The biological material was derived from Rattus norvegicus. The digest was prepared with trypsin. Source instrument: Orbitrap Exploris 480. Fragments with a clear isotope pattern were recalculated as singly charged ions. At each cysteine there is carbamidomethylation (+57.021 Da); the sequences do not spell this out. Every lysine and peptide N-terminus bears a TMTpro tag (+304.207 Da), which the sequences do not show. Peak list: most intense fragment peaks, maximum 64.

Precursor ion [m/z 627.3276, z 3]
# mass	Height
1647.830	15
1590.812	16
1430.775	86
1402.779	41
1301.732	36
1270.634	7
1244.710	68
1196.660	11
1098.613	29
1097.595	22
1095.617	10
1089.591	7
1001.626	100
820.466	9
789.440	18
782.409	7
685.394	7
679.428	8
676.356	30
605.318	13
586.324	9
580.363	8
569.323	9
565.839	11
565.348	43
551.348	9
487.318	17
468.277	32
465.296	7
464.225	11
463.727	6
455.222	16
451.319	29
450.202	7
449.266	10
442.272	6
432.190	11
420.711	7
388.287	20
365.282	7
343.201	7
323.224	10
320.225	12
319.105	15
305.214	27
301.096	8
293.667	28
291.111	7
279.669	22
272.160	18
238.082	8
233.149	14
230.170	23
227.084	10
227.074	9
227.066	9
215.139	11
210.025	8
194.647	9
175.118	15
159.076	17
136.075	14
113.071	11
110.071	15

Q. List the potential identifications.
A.
1. YTKQDGECGTL	near certain, 99%

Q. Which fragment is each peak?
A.
233.149: y2 +TL
450.202: y4 +CG
468.277: b1 +Y
569.323: b2 +T
1001.626: b3 +K
565.348: b4^2 +Q
1244.710: b5 +D
1301.732: b6 +G
1430.775: b7 +E
1590.812: b8 +C
1647.830: b9 +G
215.139: y2-H2O
272.160: y3-H2O
432.190: y4-H2O
1402.779: a7
159.076: internal GT
301.096: internal CGT-H2O
319.105: internal CGT
136.075: imm(Y)
305.214: cleaved tag

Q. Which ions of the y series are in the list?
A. y2 and y4.

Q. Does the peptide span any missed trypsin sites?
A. Count: 1. Location: after K3.